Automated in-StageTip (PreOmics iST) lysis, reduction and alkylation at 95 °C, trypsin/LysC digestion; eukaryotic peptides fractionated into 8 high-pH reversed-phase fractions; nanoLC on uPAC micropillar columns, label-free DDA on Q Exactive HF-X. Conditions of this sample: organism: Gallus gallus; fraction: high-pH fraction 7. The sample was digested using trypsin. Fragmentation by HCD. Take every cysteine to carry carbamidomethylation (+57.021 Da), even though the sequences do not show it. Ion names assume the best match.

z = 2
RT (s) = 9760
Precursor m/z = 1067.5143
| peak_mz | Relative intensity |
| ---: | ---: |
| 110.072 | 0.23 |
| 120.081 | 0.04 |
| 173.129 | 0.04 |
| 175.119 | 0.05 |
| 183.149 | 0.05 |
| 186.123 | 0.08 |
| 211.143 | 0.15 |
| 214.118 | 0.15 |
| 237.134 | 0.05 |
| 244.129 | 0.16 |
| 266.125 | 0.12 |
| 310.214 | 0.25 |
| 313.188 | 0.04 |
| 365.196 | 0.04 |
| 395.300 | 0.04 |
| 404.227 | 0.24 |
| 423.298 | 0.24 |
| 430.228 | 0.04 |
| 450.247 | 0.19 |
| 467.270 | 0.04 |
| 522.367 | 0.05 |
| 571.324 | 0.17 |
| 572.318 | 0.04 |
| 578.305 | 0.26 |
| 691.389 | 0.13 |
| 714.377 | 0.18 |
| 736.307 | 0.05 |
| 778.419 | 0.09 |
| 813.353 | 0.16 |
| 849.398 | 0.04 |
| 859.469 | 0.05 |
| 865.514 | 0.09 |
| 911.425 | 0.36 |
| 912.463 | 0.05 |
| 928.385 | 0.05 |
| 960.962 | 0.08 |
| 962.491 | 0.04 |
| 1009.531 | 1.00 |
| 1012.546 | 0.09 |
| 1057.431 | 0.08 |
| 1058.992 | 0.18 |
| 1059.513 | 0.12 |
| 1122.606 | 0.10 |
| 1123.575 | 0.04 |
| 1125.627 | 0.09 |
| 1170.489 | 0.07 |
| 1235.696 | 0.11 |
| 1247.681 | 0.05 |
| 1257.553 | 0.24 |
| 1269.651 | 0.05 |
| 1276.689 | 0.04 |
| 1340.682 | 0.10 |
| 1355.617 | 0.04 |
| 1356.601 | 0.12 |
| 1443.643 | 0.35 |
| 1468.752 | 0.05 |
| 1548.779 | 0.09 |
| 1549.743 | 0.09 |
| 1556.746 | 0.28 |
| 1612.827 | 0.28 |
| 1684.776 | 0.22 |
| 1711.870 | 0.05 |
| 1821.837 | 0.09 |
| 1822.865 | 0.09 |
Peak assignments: 175.119 y1; 404.227 y4; 813.353 y7; 928.385 y8; 1057.431 y9; 1257.553 y11; 1356.601 y12; 1443.643 y13; 1556.746 y14; 1684.776 y15; 1821.837 y16; 911.425 y16^2+; 960.962 y17^2+; 214.118 b2; 313.188 b3; 450.247 b4; 578.305 b5; 691.389 b6; 778.419 b7; 859.469 b8-18; 186.123 a2; 1058.992 precursor-17^2+; 237.134 internal VH; 266.125 internal HQ; 365.196 internal VHQ; 110.072 Imm-H
Best candidate: NVVHQLSVSLEDMYN[+0.9840]GATR (95%)
Modifications: deamidation on N15 | Elemental formula: C90H144N26O32S | Theoretical neutral mass: 2133.0161 Da | Share of listed intensity explained: 48% | Bonds covered: 12 of 18 | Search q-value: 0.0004 | Observed mass: 2133.014 Da | Order not shown by the fragments: N1-V2, S9-L10, M13-N15, G16-T18